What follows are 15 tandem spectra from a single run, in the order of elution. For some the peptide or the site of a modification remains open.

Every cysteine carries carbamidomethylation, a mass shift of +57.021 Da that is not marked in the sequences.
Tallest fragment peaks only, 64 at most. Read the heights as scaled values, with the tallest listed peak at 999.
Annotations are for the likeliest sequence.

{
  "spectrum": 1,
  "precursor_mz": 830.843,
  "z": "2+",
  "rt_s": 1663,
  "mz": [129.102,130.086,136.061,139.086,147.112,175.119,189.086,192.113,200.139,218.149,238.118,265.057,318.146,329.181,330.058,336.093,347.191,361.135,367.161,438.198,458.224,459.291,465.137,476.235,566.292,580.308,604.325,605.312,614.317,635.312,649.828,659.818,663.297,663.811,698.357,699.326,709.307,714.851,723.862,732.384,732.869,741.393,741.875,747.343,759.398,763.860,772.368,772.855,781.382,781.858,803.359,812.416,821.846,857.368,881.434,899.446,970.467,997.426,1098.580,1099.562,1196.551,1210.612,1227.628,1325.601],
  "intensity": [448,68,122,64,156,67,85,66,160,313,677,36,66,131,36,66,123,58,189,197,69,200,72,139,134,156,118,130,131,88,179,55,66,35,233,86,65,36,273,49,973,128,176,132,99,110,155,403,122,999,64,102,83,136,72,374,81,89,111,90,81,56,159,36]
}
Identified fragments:
- 129.10: y1-H2O
- 130.09: y1-NH3
- 147.11: y1
- 200.14: y2-H2O
- 218.15: y2
- 238.12: b3-H3PO4
- 265.06: b2
- 329.18: y3-H2O
- 336.09: b3
- 347.19: y3
- 367.16: b4-H3PO4
- 438.20: b5-H3PO4
- 458.22: y4-H2O
- 465.14: b4
- 476.24: y4
- 566.29: b6-H3PO4
- 604.33: y5
- 614.32: y11-H3PO4 2+
- 649.83: y12-H3PO4 2+
- 663.30: y11 2+
- 698.36: y13-H3PO4 2+
- 747.34: y13 2+
- 781.86: p-H3PO4 2+
- 812.42: y7-H2O
- 821.85: p-H2O 2+
- 899.45: y8-H3PO4
- 997.43: y8
- 1098.58: y10-H3PO4
- 1196.55: y10
- 1227.63: y11-H3PO4
- 1325.60: y11
Assignment: S(+79.97)PAEAKS(+79.97)PEKEEAK (probable)
Explained intensity: 57%

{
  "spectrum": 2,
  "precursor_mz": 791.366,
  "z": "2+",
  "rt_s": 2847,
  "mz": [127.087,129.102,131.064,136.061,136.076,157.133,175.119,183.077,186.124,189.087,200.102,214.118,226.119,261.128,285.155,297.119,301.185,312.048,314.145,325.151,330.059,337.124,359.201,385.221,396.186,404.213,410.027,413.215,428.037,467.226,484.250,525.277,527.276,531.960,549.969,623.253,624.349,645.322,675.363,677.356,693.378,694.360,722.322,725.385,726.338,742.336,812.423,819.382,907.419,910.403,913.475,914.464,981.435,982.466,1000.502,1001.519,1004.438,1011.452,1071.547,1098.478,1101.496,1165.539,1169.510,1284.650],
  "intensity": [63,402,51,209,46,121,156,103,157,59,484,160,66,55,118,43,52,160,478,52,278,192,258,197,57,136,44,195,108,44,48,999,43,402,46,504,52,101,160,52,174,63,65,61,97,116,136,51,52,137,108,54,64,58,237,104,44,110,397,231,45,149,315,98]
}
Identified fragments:
- 175.12: y1
- 183.08: b2-NH3
- 186.12: int NV-CO
- 189.09: int ST
- 200.10: b2
- 214.12: int NV
- 285.16: int NVA
- 297.12: b3-NH3
- 314.15: b3
- 359.20: y3
- 385.22: a4
- 396.19: b4-NH3
- 413.22: b4
- 467.23: b5-NH3
- 484.25: b5
- 525.28: y5-H3PO4
- 623.25: y5
- 624.35: y6-H3PO4
- 722.32: y6
- 725.39: y7-H3PO4
- 742.34: b8-NH3
- 812.42: y8-H3PO4
- 910.40: y8
- 913.48: y9-H3PO4
- 1000.50: y10-H3PO4
- 1011.45: y9
- 1071.55: y11-H3PO4
- 1098.48: y10
- 1169.51: y11
- 1284.65: y13-H3PO4
Assignment: AQNVASTSTVPS(+79.97)PSR (probable)
Explained intensity: 62%

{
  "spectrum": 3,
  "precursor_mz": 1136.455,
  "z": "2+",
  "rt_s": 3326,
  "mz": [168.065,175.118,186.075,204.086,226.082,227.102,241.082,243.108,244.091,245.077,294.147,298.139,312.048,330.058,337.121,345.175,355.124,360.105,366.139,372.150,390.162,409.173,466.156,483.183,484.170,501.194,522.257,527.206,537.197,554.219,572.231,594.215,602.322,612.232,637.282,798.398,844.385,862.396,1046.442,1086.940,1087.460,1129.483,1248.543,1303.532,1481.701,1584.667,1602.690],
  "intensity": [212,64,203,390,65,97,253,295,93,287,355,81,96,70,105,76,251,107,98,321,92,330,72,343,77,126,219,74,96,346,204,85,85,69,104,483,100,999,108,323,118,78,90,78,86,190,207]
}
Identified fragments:
- 226.08: int EN-H2O
- 227.10: int PE
- 241.08: b2-H2O
- 243.11: int NQ
- 244.09: int EN
- 294.15: y2
- 298.14: int PEA
- 345.18: y3-CH4SO
- 355.12: b3-H2O
- 372.15: int ENQ
- 409.17: y3
- 483.18: b4-H2O
- 484.17: b4-NH3
- 501.19: b4
- 522.26: y4
- 554.22: b5-H2O
- 572.23: b5
- 637.28: y5
- 798.40: y7-CH4SO
- 844.39: y7-H2O
- 862.40: y7
- 1046.44: y9-H3PO4
- 1087.46: p-H3PO4 2+
- 1248.54: y11-H3PO4
- 1602.69: y15-H3PO4
Assignment: EENQAGPEATTS(+79.97)DPQDLDM(+15.99)K (likely); EENQAGPEATT(+79.97)SDPQDLDM(+15.99)K (unlikely); EENQAGPEAT(+79.97)TSDPQDLDM(+15.99)K (unlikely)
The doubt is over which residue is modified.

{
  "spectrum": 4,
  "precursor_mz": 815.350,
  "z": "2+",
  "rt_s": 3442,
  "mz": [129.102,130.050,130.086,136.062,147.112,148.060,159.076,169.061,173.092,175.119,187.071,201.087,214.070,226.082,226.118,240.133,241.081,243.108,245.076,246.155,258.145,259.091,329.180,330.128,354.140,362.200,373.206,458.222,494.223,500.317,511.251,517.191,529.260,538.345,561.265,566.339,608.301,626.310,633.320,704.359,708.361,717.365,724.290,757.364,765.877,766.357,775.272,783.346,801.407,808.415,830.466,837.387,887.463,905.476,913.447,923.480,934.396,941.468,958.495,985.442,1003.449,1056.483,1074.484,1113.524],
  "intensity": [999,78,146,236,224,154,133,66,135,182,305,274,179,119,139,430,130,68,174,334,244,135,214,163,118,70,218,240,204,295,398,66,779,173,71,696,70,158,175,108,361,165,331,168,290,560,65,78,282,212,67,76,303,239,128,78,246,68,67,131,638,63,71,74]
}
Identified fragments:
- 129.10: y1-H2O
- 130.09: y1-NH3
- 147.11: y1
- 173.09: a2
- 201.09: b2
- 258.15: y2-H2O
- 329.18: int EKA
- 330.13: b3
- 373.21: y3
- 458.22: b4
- 511.25: b5-H2O
- 529.26: b5
- 608.30: b6-H2O
- 626.31: b6
- 766.36: p-H3PO4 2+
- 808.42: b8-H2O
- 905.48: b9-H2O
- 923.48: b9
- 1003.45: y9-H3PO4
- 1074.48: y10-H3PO4
Assignment: AEEKAPSLPS(+79.97)S(+79.97)PEK (possible); AEEKAPS(+79.97)LPSS(+79.97)PEK (unlikely); AEEKAPS(+79.97)LPS(+79.97)SPEK (unlikely)
The doubt is over which residue is modified.

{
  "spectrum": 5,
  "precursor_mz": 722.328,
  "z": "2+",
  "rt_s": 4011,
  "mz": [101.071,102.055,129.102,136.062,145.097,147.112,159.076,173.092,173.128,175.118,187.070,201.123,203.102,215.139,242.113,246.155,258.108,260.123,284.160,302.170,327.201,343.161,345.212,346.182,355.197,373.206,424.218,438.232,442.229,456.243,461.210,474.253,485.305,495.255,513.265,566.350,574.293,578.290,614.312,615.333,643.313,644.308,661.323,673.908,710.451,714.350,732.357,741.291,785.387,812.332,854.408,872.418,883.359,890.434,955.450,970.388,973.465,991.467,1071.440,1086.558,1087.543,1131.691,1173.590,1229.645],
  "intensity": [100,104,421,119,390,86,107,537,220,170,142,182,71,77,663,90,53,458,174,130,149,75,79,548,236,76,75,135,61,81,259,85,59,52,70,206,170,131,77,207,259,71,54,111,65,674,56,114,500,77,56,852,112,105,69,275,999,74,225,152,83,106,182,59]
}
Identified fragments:
- 145.10: a2
- 159.08: int AS
- 173.09: b2
- 173.13: int SL-CO
- 175.12: y1
- 201.12: int SL
- 215.14: int LT
- 242.11: b3-H2O
- 260.12: b3
- 284.16: int SLT-H2O
- 302.17: int SLT
- 345.21: a4
- 346.18: y3
- 355.20: b4-H2O
- 373.21: b4
- 456.24: b5-H2O
- 461.21: y4
- 474.25: b5
- 574.29: y5
- 614.31: b7-H2O
- 643.31: y6-H3PO4
- 714.35: y7-H3PO4
- 741.29: y6
- 785.39: y8-H3PO4
- 812.33: y7
- 872.42: y9-H3PO4
- 883.36: y8
- 970.39: y9
- 973.47: y10-H3PO4
- 1071.44: y10
- 1086.56: y11-H3PO4
- 1173.59: y12-H3PO4
Assignment: TASLTSAAS(+79.97)IDGNR (confident)
Explained intensity: 73%

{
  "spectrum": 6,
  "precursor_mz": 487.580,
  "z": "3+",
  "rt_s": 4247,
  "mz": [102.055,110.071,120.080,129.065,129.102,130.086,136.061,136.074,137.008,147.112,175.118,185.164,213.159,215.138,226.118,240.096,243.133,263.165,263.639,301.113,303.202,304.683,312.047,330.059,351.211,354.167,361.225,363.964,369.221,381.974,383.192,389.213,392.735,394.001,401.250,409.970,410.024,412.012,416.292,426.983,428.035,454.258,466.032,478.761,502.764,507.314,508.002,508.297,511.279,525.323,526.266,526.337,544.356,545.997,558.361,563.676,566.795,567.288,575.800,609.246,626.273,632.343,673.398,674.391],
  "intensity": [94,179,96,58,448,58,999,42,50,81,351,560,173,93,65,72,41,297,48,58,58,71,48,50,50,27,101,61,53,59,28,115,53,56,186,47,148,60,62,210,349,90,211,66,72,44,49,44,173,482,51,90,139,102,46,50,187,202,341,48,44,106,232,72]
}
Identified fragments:
- 102.06: Imm-E
- 175.12: y1
- 185.16: a2
- 213.16: b2
- 263.17: y4 2+
- 301.11: int ENG
- 304.68: y5-H3PO4 2+
- 351.21: int PPR
- 361.23: y6-H3PO4 2+
- 454.26: y8-H3PO4 2+
- 507.31: y4-H2O
- 508.30: y4-NH3
- 511.28: y9-H3PO4 2+
- 525.32: y4
- 575.80: y10-H3PO4 2+
- 632.34: y11-H3PO4 2+
Assignment: VLENGELT(+79.97)PPRR (confident)
Explained intensity: 35%
Source protein: non-specific serine/threonine protein kinase (LMTK3, F6ZF93)

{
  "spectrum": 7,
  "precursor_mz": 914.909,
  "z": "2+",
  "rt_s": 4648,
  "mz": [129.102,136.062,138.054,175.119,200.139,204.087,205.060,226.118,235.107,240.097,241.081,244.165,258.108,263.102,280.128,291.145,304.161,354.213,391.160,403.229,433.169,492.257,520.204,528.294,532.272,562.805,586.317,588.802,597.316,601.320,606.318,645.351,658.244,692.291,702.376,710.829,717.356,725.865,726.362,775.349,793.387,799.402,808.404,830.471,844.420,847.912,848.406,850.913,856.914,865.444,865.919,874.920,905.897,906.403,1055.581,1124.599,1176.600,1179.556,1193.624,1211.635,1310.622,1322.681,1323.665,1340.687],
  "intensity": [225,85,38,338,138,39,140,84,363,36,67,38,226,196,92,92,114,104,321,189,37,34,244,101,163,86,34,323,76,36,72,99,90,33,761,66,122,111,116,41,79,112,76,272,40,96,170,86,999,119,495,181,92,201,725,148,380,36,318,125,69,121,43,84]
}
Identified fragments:
- 175.12: y1
- 226.12: int PQ
- 235.11: a2
- 240.10: int QE-H2O
- 258.11: int QE
- 263.10: b2
- 304.16: y2
- 354.21: int PQK
- 391.16: b3
- 403.23: y3
- 520.20: b4
- 528.29: y9 2+
- 532.27: y4
- 562.81: y10-H3PO4 2+
- 606.32: y11-H3PO4 2+
- 645.35: y5
- 702.38: y6
- 710.83: y12-H2O 2+
- 775.35: y13-NH3 2+
- 808.40: y14-H3PO4 2+
- 830.47: y7
- 865.92: p-H3PO4 2+
- 905.90: p-H2O 2+
- 1055.58: y9
- 1124.60: y10-H3PO4
- 1211.64: y11-H3PO4
- 1340.69: y12-H3PO4
Assignment: DFQESS(+79.97)PQKGLEVER (confident)
Explained intensity: 53%

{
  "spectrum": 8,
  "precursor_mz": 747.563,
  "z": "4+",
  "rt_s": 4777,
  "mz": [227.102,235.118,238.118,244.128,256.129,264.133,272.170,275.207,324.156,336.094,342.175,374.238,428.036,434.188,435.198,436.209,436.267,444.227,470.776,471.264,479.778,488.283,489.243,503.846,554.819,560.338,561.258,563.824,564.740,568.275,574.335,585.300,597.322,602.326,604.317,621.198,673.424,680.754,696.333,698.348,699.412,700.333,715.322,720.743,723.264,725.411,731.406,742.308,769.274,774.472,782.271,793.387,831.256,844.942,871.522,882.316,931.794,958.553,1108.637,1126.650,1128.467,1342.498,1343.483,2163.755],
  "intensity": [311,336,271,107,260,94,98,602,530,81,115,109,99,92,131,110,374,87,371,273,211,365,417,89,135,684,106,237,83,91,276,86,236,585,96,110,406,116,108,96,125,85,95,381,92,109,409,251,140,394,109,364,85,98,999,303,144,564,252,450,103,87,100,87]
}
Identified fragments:
- 227.10: int EP
- 235.12: int PH
- 238.12: int PAS-H2O
- 244.13: int DK
- 256.13: int PAS
- 275.21: y2
- 324.16: int PPE
- 336.09: int AS(+79.97)P
- 435.20: b4
- 436.27: y8 2+
- 470.78: y9-H2O 2+
- 471.26: y9-NH3 2+
- 479.78: y9 2+
- 554.82: y11-H2O 2+
- 560.34: y5
- 563.82: y11 2+
- 597.32: int PTIGLD
- 621.20: b16 3+
- 673.42: y6
- 720.74: b13-H3PO4 2+
- 725.41: y14 2+
- 769.27: b14-H3PO4 2+
- 774.47: y7
- 871.52: y8
- 882.32: b16-H3PO4 2+
- 958.55: y9
- 1108.64: y11-H2O
- 1126.65: y11
Assignment: AEPHS(+79.97)EDDSHDAS(+79.97)PPEPASPTIGLDKK (possible); AEPHSEDDS(+79.97)HDAS(+79.97)PPEPASPTIGLDKK (unlikely); AEPHS(+79.97)EDDS(+79.97)HDASPPEPASPTIGLDKK (unlikely)
The doubt is over which residue is modified.
Source protein: Sterile alpha motif domain containing 14 (SAMD14, F7GTU7)

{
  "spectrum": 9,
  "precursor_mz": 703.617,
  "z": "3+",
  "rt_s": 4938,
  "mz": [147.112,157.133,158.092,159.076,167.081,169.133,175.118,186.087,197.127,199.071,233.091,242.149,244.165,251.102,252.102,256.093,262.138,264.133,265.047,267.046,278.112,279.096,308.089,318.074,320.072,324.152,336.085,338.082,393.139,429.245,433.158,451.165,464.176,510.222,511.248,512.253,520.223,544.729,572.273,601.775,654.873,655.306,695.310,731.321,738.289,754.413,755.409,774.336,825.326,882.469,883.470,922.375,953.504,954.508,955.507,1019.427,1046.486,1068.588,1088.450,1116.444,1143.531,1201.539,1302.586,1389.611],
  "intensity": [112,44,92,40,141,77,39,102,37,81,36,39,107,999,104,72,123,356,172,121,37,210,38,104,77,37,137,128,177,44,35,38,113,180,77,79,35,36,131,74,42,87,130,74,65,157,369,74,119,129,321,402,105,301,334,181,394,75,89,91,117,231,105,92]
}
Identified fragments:
- 147.11: y1
- 158.09: int NA-CO
- 159.08: int AS
- 186.09: int NA
- 251.10: a2
- 252.10: y4-NH3 2+
- 262.14: y2
- 278.11: int YN
- 279.10: b2
- 393.14: b3
- 464.18: b4
- 510.22: y9 2+
- 520.22: y4
- 544.73: y10-H3PO4 2+
- 695.31: y13-H3PO4 2+
- 738.29: y6
- 774.34: y15-H3PO4 2+
- 825.33: y7
- 922.38: y8
- 1019.43: y9
- 1088.45: y10-H3PO4
- 1201.54: y11-H3PO4
- 1302.59: y12-H3PO4
- 1389.61: y13-H3PO4
Assignment: DYNASASTIS(+79.97)PPSSMEEDK (confident)
Explained intensity: 44%

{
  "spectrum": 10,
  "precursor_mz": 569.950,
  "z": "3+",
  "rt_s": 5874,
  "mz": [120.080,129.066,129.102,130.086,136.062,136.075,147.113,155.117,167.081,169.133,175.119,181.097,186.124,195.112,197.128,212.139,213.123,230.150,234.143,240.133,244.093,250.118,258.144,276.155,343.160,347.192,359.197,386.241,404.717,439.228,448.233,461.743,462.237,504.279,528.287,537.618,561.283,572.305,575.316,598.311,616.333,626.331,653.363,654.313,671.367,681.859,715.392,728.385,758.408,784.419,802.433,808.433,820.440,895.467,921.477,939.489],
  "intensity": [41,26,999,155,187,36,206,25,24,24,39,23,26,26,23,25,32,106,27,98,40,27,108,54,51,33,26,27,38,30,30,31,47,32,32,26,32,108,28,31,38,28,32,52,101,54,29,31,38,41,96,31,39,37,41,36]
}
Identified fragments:
- 129.10: y1-H2O
- 130.09: y1-NH3
- 147.11: y1
- 212.14: b2-H2O
- 213.12: b2-NH3
- 230.15: b2
- 258.14: y2-H2O
- 276.16: y2
- 343.16: int ENV
- 347.19: y3
- 359.20: b3
- 404.72: b7 2+
- 439.23: b8-H2O 2+
- 448.23: b8 2+
- 572.31: b5
- 616.33: y6-H3PO4
- 626.33: y12-H3PO4 2+
- 653.36: b6-H2O
- 671.37: b6
- 715.39: y7-H3PO4
- 802.43: y8-H3PO4
- 808.43: b7
- 895.47: b8
- 939.49: y9-H3PO4
Assignment: TKENVVHSVT(+79.97)SVAEK (likely); TKENVVHSVTS(+79.97)VAEK (unlikely); TKENVVHS(+79.97)VTSVAEK (unlikely)
The doubt is over which residue is modified.

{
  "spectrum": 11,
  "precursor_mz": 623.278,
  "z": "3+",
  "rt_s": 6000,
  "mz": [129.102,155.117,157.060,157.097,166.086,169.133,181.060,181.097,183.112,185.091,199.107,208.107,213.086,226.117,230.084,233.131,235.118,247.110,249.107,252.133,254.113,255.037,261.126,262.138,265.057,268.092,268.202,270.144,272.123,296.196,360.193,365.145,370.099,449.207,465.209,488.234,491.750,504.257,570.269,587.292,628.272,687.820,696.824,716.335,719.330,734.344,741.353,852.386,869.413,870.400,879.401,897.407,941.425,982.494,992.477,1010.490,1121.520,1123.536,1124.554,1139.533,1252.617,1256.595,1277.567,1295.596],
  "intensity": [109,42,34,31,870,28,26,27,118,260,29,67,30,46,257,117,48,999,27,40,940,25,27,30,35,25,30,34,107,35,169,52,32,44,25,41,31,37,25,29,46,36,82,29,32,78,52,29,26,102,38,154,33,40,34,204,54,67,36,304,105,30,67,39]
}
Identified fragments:
- 183.11: b2-CH4SO
- 185.09: y2-H3PO4
- 247.11: b2
- 252.13: int PTA-H2O
- 265.06: y2-H2O
- 270.14: int PTA
- 272.12: y3-H3PO4
- 296.20: b3-CH4SO
- 360.19: b3
- 370.10: y3
- 465.21: int PHTE
- 504.26: int PTAPH
- 628.27: int PHTEY
- 741.35: int PHTEYI
- 1256.60: b11
Assignment: VM(+15.99)IPTAPHTEYIESS(+79.97)P (probable)
Explained intensity: 30%

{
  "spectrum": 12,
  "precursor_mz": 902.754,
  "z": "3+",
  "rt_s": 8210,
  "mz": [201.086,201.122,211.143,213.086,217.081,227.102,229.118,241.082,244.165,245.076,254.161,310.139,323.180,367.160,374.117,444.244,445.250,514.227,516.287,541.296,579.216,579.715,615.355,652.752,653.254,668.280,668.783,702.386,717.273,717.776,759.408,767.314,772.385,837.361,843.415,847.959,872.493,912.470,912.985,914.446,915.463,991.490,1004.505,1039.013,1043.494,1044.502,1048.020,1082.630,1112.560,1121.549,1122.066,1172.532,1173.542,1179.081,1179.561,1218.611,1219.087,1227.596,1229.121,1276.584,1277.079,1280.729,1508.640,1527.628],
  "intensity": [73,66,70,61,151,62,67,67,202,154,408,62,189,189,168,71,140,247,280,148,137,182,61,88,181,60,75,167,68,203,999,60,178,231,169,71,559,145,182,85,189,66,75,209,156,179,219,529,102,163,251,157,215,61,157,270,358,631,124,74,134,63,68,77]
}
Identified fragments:
- 211.14: int PI
- 213.09: int PD
- 217.08: int DE-CO
- 227.10: int EP
- 245.08: int DE
- 310.14: int PPD
- 367.16: b4
- 374.12: int DEE
- 445.25: y5
- 514.23: b5
- 516.29: y6
- 615.36: y7
- 702.39: y8
- 759.41: y9
- 847.96: y17 2+
- 872.49: y10
- 1004.51: y20-H3PO4 2+
- 1048.02: y21-H3PO4 2+
- 1082.63: y12
- 1121.55: y22-H3PO4 2+
- 1227.60: y24-H3PO4 2+
- 1276.58: y24 2+
- 1277.08: y24 2+ isotope
- 1280.73: y14
Assignment: GPPDFSS(+79.97)DEEREPTPILGSVAAAAGR (probable); GPPDFS(+79.97)SDEEREPTPILGSVAAAAGR (unlikely)
The doubt is over which residue is modified.
Explained intensity: 47%
Source protein: Thymopoietin (TMPO, F7HAU0)

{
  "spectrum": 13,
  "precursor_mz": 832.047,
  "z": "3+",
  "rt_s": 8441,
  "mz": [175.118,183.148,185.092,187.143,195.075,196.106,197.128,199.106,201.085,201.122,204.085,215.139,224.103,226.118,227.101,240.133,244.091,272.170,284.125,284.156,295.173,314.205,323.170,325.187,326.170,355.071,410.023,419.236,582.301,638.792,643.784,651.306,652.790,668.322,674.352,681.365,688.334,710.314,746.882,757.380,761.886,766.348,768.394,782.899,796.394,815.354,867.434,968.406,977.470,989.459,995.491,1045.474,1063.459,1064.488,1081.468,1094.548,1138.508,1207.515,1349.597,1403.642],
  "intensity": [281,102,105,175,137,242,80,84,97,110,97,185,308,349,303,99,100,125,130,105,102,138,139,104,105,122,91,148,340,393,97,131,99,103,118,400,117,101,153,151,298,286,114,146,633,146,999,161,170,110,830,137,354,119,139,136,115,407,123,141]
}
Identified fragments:
- 175.12: y1
- 201.12: a2
- 272.17: y2
- 325.19: int PVQ
- 419.24: y3
- 582.30: y4
- 651.31: b6
- 681.37: y5
- 796.39: y6
- 867.43: y7
- 977.47: y8-H2O
- 989.46: b19-H3PO4 2+
- 995.49: y8
- 1094.55: y9
Assignment: LDDGHLNNSLGS(+79.97)PVQADVYFPR (likely); LDDGHLNNS(+79.97)LGSPVQADVYFPR (unlikely)
The doubt is over which residue is modified.

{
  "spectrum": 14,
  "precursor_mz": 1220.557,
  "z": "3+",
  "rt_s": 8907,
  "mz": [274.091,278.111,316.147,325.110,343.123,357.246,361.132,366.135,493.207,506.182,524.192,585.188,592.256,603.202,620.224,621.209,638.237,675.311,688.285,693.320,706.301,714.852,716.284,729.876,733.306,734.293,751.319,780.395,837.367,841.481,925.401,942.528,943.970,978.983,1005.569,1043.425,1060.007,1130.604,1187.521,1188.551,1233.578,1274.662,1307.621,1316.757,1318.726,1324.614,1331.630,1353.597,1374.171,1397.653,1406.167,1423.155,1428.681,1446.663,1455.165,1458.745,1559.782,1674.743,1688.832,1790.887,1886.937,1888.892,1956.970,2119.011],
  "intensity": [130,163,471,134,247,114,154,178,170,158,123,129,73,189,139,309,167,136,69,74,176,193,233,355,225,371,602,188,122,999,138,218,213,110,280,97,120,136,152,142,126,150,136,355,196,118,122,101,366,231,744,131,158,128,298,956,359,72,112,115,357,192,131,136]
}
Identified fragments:
- 278.11: int YN
- 343.12: b4-H2O
- 357.25: y3
- 361.13: b4
- 493.21: int PTFM(+15.99)
- 506.18: b5-H2O
- 524.19: b5
- 620.22: b6-H2O
- 621.21: b6-NH3
- 638.24: b6
- 693.32: int PTFM(+15.99)SL
- 729.88: y15 2+
- 733.31: b7-H2O
- 734.29: b7-NH3
- 751.32: b7
- 780.40: y16 2+
- 841.48: y8
- 942.53: y9
- 943.97: y19 2+
- 1060.01: y21-H3PO4 2+
- 1130.60: y11
- 1233.58: y24-H3PO4 2+
- 1274.66: y13
- 1406.17: y27-H3PO4 2+
- 1423.16: y27-CH4SO 2+
- 1455.17: y27 2+
- 1458.75: y15
- 1559.78: y16
- 1688.83: y17
- 1886.94: y19
- 2119.01: y21-H3PO4
Assignment: SGSEYNLPTFM(+15.99)SLYS(+79.97)PTETPSGSSTTPSSGRPLK (probable)
Explained intensity: 61%

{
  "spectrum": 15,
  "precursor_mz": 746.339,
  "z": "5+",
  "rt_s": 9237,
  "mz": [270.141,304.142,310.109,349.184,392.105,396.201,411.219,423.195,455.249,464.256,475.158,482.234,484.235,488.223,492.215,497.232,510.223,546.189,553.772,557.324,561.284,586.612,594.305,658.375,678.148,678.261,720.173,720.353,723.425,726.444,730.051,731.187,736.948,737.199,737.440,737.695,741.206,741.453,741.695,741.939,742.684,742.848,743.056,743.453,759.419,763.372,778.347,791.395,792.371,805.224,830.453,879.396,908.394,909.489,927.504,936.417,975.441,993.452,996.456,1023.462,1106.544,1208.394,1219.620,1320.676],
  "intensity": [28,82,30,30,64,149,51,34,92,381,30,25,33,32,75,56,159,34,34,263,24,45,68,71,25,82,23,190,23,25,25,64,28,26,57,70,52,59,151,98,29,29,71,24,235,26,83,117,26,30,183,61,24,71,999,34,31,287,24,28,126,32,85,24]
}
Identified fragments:
- 270.14: int PAT
- 304.14: b6 2+
- 310.11: b3
- 396.20: b8 2+
- 411.22: int PALE
- 423.20: b4
- 455.25: y9-H2O 2+
- 464.26: y9 2+
- 482.23: a5
- 484.24: int PLASD
- 488.22: b10-H2O 2+
- 492.22: b5-H2O
- 497.23: b10 2+
- 510.22: b5
- 553.77: b11 2+
- 557.32: y5
- 658.38: y6
- 720.35: b7
- 759.42: y7
- 791.40: b8
- 830.45: y8
- 909.49: y9-H2O
- 927.50: y9
- 975.44: b10-H2O
- 993.45: b10
- 1106.54: b11
- 1219.62: b12
- 1320.68: b13
Assignment: GHDLSPLASDILTNTS(+79.97)GSM(+15.99)DEGDDYLPATTPALEK (unlikely); GHDLSPLASDILTNTSGS(+79.97)M(+15.99)DEGDDYLPATTPALEK (unlikely); GHDLSPLASDILTNTSGSM(+15.99)DEGDDY(+79.97)LPATTPALEK (unlikely); GHDLSPLASDILTNT(+79.97)SGSM(+15.99)DEGDDYLPATTPALEK (unlikely)
The doubt is over which residue is modified.

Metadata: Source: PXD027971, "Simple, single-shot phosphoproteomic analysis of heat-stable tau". The study's record names Macaca mulatta and Rattus norvegicus. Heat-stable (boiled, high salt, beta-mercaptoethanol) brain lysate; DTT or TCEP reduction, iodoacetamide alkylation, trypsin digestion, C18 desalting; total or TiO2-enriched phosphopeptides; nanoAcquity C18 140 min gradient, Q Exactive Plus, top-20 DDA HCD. The sample: material: dorsolateral prefrontal cortex; time: 15.5 years of age; age group: young; extract: heat-stable fraction, TiO2 phosphopeptide enrichment. Proteolysis: trypsin.